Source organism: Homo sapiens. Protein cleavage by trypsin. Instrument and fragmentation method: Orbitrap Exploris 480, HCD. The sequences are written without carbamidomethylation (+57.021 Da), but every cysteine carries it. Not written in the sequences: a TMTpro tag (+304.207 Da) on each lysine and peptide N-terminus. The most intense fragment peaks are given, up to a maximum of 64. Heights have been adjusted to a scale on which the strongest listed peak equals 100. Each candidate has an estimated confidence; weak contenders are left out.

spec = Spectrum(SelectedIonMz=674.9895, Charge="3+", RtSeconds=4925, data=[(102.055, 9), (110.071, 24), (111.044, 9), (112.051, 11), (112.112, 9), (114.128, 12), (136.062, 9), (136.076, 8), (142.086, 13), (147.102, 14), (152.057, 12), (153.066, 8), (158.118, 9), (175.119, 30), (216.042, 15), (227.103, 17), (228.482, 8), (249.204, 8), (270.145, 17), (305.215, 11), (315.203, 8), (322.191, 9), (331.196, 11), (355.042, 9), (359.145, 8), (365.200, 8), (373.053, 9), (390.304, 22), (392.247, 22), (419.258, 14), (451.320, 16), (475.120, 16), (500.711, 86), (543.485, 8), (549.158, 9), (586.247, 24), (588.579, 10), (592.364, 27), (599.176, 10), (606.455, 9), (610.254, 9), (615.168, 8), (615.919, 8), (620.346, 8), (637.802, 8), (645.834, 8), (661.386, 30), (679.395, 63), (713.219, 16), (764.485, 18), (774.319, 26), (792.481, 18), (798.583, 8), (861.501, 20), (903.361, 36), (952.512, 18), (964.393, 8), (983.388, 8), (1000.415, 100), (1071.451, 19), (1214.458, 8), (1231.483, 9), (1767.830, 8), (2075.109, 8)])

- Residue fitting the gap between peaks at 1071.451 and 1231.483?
  The step is 160.032; cysteine (C) with carbamidomethylation has residue mass 160.031 and matches it.

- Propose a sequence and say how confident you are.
  SVTSLCAPEY(+79.97)ENIR
P(correct): 0.99
Next best: none close

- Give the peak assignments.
  immonium E (102.055); immonium Y (136.076); y1 (175.119); immonium Y(ph) (216.042); internal PE (227.103); tag ion (305.215); b1 (392.247); y7++ (500.711); b3 (592.364); internal PEY(+79.97)E (599.176); b4-H2O (661.386); b4 (679.395); internal PEY(+79.97)EN (713.219); a5 (764.485); y5 (774.319); b5 (792.481); y6 (903.361); b6 (952.512); y7-NH3 (983.388); y7 (1000.415); y8 (1071.451); y9-NH3 (1214.458); y9 (1231.483)